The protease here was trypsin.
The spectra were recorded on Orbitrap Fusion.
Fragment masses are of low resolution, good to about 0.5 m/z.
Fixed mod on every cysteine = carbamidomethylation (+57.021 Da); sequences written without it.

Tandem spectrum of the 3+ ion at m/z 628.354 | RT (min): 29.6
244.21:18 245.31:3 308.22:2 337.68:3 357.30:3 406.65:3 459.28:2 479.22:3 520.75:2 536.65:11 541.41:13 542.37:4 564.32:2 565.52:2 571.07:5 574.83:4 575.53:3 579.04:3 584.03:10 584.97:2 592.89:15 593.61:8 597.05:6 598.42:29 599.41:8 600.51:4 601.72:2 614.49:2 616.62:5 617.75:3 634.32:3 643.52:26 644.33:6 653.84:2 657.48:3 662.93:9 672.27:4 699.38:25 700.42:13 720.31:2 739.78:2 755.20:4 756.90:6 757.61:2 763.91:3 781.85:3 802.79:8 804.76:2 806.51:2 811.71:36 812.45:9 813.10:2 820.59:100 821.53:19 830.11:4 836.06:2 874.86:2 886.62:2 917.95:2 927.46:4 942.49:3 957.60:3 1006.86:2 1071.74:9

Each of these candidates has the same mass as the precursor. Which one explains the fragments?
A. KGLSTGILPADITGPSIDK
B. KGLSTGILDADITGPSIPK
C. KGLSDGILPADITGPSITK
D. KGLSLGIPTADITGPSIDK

Candidate B: KGLSTGILDADITGPSIPK.

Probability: 0.99
Fragment ions:
244.21,y2+
357.30,y3+
536.65,b11++
541.41,y5+
542.37,y5+ M+1
584.03,b12-H2O++
592.89,b12++
598.42,y6+
599.41,y6+ M+1
643.52,b13++
657.48,b7+
662.93,b14-H2O++
699.38,y7+
700.42,y7+ M+1
763.91,b16++
811.71,b17-H2O++
812.45,y8+
820.59,b17++
927.46,y9+
1071.74,b11+